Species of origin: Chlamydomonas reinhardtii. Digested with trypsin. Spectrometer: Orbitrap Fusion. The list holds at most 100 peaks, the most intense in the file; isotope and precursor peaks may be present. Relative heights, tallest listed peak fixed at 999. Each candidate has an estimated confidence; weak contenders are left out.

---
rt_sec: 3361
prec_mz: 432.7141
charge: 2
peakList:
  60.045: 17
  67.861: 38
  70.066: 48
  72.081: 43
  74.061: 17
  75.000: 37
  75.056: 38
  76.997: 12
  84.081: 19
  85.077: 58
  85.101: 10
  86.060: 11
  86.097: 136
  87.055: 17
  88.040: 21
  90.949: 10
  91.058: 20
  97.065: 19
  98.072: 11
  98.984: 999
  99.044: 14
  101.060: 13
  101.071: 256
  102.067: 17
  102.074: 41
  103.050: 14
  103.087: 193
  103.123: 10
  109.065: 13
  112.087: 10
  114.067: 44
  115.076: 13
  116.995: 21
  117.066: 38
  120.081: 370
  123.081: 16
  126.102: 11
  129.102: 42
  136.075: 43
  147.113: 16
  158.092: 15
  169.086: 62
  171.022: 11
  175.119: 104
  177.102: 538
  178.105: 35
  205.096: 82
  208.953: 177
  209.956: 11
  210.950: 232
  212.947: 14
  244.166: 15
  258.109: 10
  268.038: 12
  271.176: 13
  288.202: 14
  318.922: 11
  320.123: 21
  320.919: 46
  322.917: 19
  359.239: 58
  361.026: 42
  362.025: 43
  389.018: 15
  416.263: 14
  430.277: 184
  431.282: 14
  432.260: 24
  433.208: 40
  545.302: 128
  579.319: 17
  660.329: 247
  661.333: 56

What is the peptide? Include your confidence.
1. GFDDAALR (confidence 99%)

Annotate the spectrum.
86.097 immonium L/I | 88.040 immonium D | 112.087 immonium R-NH3 | 120.081 immonium F | 158.092 y1-NH3 | 175.119 y1 | 177.102 a2 | 178.105 a2 iso1 | 205.096 b2 | 258.109 int DAA | 271.176 y2-NH3 | 288.202 y2 | 320.123 b3 | 359.239 y3 | 430.277 y4 | 431.282 y4 iso1 | 545.302 y5 | 660.329 y6 | 661.333 y6 iso1

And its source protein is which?
Response regulatory domain-containing protein (CHLRE_11g469400v5, A8JC57), residues 208 to 215.

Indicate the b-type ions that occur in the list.
b2 and b3.

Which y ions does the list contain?
y1, y2, y3, y4, y5 and y6.

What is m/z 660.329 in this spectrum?
m/z 660.329 is identified as y6, representing the last 6 residues (DDAALR), charge 1+.